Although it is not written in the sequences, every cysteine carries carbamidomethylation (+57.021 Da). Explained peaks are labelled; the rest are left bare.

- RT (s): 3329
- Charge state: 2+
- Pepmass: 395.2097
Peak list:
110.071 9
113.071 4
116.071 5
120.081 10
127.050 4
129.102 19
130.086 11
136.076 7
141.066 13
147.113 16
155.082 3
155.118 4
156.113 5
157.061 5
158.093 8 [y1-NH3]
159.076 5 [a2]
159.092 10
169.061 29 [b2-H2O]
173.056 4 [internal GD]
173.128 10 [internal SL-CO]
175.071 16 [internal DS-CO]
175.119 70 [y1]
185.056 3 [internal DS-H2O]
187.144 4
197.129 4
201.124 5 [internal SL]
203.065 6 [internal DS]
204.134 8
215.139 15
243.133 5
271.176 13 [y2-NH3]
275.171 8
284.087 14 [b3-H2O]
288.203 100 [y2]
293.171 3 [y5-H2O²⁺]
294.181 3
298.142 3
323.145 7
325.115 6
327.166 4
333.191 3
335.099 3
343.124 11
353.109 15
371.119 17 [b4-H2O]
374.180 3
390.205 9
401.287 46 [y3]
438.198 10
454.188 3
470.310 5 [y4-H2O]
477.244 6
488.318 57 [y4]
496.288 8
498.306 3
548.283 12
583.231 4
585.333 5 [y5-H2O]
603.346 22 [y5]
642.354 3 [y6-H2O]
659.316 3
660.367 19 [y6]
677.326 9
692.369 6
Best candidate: EGDSLLR [0.99]
Modified residues: none; Calculated monoisotopic mass: 788.4028 Da; Precursor mass error: +2.5 ppm; Cleavages seen: 6 of 6; Protein's organism: Mus musculus; Order not shown by the fragments: none
Probable second peptide in the scan: ANHMEVLDAGK/3 at m/z 395.53, with y1 147.113, y2 204.134, y3 275.171, b3 323.145, b4 454.188, b5 583.231

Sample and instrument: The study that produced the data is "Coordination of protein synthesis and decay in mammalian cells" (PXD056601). Source organism: Mus musculus. Peptides were generated by digestion with trypsin. Fragmentation: HCD; instrument: Orbitrap Exploris 480.